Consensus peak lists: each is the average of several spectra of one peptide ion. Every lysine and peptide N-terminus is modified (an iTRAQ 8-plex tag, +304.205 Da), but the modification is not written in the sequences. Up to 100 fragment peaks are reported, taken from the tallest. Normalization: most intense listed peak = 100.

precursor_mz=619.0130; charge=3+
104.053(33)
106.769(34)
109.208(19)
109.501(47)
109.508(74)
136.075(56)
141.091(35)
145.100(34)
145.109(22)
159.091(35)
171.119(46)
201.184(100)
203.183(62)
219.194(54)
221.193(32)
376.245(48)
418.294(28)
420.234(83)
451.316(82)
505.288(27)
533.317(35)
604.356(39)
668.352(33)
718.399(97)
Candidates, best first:
1. N[Deamidated]IANMVPPFDK [very high]
Mods: deamidation on N1
Calculated mass: 1854.0171 Da
Bonds covered: 5 of 10
Order not shown by the fragments: M5-D10
Labelled peaks: imm(M) at 104.053, b1 at 420.234, y1 at 451.316, b2 at 533.317, b3 at 604.356, b4 at 718.399

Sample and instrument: The origin of the sample is Arabidopsis thaliana. Ion dissociation was performed by HCD.